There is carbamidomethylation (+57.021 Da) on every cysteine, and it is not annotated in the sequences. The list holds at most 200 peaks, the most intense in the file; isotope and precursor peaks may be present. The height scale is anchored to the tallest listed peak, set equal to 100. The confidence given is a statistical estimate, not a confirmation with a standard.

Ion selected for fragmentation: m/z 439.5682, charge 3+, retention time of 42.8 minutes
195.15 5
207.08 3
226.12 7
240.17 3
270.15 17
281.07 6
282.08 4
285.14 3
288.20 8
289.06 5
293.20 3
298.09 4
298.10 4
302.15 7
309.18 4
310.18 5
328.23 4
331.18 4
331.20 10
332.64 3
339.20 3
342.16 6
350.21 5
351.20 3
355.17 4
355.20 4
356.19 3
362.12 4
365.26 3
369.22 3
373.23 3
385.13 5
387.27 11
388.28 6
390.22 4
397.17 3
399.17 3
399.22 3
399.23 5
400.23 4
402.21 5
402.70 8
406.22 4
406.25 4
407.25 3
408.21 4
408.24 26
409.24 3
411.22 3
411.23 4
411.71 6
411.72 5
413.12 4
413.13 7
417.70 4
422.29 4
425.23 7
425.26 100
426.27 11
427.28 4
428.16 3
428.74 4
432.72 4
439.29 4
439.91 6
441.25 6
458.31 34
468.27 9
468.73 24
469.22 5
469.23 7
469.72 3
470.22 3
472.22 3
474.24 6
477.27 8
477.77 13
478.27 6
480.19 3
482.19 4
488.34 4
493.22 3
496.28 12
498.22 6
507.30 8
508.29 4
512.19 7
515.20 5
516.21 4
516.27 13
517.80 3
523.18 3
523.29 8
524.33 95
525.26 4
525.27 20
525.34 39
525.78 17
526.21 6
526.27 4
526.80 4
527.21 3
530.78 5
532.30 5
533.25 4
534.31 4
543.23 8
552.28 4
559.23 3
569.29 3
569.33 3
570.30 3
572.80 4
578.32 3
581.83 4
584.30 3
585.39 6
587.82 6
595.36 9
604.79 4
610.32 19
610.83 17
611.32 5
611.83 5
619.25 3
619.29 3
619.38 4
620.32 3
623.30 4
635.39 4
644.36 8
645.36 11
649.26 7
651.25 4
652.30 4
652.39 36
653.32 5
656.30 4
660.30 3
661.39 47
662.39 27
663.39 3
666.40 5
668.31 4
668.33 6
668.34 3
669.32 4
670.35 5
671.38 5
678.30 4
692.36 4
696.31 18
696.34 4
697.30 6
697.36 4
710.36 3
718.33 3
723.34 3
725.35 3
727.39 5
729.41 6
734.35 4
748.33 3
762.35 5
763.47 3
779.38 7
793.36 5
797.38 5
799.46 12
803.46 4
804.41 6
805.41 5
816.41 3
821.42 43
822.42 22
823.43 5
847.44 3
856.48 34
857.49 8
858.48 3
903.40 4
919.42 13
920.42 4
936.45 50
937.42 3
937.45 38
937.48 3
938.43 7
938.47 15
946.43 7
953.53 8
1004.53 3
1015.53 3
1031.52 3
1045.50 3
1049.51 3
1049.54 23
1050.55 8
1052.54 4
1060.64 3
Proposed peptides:
- PGLIDCHVHLR: high
Molecular formula: C57H93N19O15S
Theoretical neutral mass: 1315.6819 Da
Precursor error: +0.6 ppm
Matched intensity: 47%
Backbone bonds with an ion: 8 of 10
Termini: one end was not made by the enzyme
Order not fixed by the main ion series: G2-L3, L10-R11
Peaks accounted for: 240.17 -> a3; 288.20 -> y2; 298.10 -> internal CH; 331.20 -> y5 2+; 397.17 -> internal CHV; 402.70 -> y6-NH3 2+; 407.25 -> y3-H2O; 408.24 -> y3-NH3; 411.22 -> y6 2+; 425.26 -> y3; 426.27 -> y3 M+1; 427.28 -> y3 M+2; 468.73 -> y7 2+; 496.28 -> b5; 507.30 -> y4-NH3; 512.19 -> internal DCHV; 516.27 -> y8-H2O 2+; 524.33 -> y4; 525.27 -> y8 2+; 525.34 -> y4 M+1; 525.78 -> y8 2+ M+1; 526.21 -> internal IDCH; 526.27 -> y8 2+ M+2; 527.21 -> internal IDCH M+1; 610.32 -> y10 2+; 610.83 -> y10 2+ M+1; 611.32 -> y10 2+ M+2; 611.83 -> y10 2+ M+3; 644.36 -> y5-NH3; 656.30 -> b6; 661.39 -> y5; 662.39 -> y5 M+1; 663.39 -> y5 M+2; 793.36 -> b7; 821.42 -> y6; 919.42 -> y7-NH3; 920.42 -> y7-NH3 M+1; 936.45 -> y7; 937.45 -> y7 M+1; 938.47 -> y7 M+2; 1031.52 -> y8-H2O; 1049.54 -> y8; 1050.55 -> y8 M+1

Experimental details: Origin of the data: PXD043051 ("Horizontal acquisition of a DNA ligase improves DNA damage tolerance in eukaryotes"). organism=Adineta vaga. Digestion enzyme: trypsin. Instrument: timsTOF Pro.